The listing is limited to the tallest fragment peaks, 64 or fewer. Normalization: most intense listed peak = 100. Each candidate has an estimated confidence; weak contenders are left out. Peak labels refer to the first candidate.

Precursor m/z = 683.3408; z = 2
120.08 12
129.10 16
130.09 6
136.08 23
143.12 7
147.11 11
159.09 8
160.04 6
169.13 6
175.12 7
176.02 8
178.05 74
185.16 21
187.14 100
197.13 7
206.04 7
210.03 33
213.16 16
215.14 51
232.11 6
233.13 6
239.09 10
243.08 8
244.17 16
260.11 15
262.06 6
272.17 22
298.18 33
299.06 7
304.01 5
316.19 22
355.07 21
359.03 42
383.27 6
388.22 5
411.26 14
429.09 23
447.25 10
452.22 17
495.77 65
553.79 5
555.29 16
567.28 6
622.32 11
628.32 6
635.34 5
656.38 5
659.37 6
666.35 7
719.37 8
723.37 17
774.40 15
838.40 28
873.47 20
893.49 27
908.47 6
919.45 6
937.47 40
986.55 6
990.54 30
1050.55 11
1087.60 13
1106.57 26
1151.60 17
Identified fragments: y1 +K (147.11); y5 (567.28); y6 +V (666.35); y8 +EI (908.47); y10 +PT (1106.57); y10++ (553.79); b2 +VC[Carbamidomethyl] (260.11); y1-H2O (129.10); y1-NH3 (130.09); a2 (232.11); Imm-F (120.08)
Top candidate: VC[Carbamidomethyl]PTEIVAFSDK
Confidence: highly likely
Could also be: -
PTMs: carbamidomethylation on C2; Molecular formula: C60H96N14O20S; Error: +1.8 ppm; Share of listed intensity explained: 10%; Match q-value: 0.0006; From protein: Thioredoxin-dependent peroxide reductase, mitochondrial (PRDX3, P30048); Taxon: Homo sapiens; Measured neutral mass: 1364.667 Da; Cleavage: one end was not made by the enzyme; Residues the ladder does not order: V1-C2, P3-T4, E5-I6, A8-D11

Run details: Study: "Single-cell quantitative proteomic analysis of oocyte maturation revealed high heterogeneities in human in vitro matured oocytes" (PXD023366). Material from Homo sapiens was analysed. The sample: material: oocyte (single cell); time: germinal vesicle stage; treatment: none (immature). The protein sample was treated with trypsin for digestion. Fragmentation was carried out by HCD, with Q Exactive HF as the instrument.